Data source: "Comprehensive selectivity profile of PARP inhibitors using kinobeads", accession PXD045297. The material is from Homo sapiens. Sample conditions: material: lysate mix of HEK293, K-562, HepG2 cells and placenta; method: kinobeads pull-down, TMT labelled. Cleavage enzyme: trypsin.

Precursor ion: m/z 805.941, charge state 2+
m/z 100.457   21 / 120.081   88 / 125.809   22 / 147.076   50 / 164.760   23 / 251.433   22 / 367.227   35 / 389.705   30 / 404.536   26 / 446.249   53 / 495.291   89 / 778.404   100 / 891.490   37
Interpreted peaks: 147.076 y1; 367.227 b1; 495.291 b2; 778.404 b5; 891.490 b6; 446.249 b6++; 120.081 imm. F
Shortlist:
#1 (+229.16)-HQPADLLEFALQ (90%)
Modifications: a TMT 6/10/11-plex tag on the N-terminus; Calculated monoisotopic mass: 1609.8667 Da; Backbone bonds with an ion: 5 of 11; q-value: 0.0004; From protein: cAMP-dependent protein kinase type II-beta regulatory subunit (PRKAR2B, P31323); Residues: 23-34; Organism: Homo sapiens; Precursor neutral mass: 1609.867 Da; Cleavage: one end was not made by the enzyme; Stretches of unproven order: P3-D5, L7-L11